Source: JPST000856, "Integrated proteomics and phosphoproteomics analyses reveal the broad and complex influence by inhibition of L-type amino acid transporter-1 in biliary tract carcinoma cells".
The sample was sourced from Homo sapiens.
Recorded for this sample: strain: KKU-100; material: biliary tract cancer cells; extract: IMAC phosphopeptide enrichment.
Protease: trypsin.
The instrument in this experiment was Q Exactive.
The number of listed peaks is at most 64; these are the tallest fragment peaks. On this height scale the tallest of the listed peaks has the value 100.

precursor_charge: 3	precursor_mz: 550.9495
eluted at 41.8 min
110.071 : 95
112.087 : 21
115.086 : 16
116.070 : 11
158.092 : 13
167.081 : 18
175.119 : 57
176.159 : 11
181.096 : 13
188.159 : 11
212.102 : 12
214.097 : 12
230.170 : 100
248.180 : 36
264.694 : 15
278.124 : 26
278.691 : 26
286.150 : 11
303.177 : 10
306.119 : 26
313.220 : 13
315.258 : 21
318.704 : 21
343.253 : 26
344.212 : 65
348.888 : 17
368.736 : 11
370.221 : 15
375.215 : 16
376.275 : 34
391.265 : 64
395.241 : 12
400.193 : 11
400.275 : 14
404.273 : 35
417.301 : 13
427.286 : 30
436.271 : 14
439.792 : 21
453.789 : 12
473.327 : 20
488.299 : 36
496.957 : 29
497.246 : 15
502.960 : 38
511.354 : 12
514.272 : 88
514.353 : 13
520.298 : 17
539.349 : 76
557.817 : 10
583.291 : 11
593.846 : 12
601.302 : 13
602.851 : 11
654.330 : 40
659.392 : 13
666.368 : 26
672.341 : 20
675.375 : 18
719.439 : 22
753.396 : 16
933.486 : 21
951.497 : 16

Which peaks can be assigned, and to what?
* 175.119 = y1
* 303.177 = y2
* 514.272 = y4
* 343.253 = b1
* 400.275 = b2
* 278.691 = b3^2
* 158.092 = y1-NH3
* 286.150 = y2-NH3
* 400.193 = y3-NH3
* 497.246 = y4-NH3
* 583.291 = y5-H3PO4
* 654.330 = y6-H3PO4
* 753.396 = y7-H3PO4
* 539.349 = b3-NH3
* 318.704 = b4-NH3^2
* 520.298 = b8-H3PO4^2
* 315.258 = a1
* 112.087 = Imm-R-NH3
* 230.170 = cleaved tag

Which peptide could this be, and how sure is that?
(tmt)-IGRPM(ox)VAS(ph)PNQR 99%

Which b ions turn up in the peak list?
b1, b2 and b3.

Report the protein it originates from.
Isoform 6 of Ankyrin repeat and KH domain-containing protein 1 (ANKHD1, Q8IWZ3-6), residues 2549 to 2560.

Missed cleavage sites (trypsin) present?
None were missed.

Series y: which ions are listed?
y1, y2 and y4.